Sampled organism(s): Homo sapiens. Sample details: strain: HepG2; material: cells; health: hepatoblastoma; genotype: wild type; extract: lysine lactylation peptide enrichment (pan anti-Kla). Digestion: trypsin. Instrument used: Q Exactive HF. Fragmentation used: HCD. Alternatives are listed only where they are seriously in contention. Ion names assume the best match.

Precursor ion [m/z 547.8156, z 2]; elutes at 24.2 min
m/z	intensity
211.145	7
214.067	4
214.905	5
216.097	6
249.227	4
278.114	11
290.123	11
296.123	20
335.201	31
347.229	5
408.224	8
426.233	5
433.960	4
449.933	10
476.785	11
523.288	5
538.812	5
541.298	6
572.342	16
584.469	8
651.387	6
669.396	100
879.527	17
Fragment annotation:
ion	m/z
y2	347.23
y4	572.34
y5	669.40
y5(2+)	335.20
y7	879.53
b2	216.10
b4	426.23
b5	523.29
b3-NH3	296.12
b4-H2O	408.22
p-H2O(2+)	538.81
internal PL	211.15
Proposed peptide: QSPLPPQK[Lactyl]K, probable, 90%
Modified residues: lactylation on K8 | Chemical formula: C49H83N13O15 | Theoretical neutral mass: 1093.6132 Da | Error: +3.2 ppm | Share of listed intensity explained: 74% | Species: Homo sapiens | Precursor neutral mass: 1093.617 Da | Residues the ladder does not order: Q1-S2, P3-L4, P6-Q7, K8-K9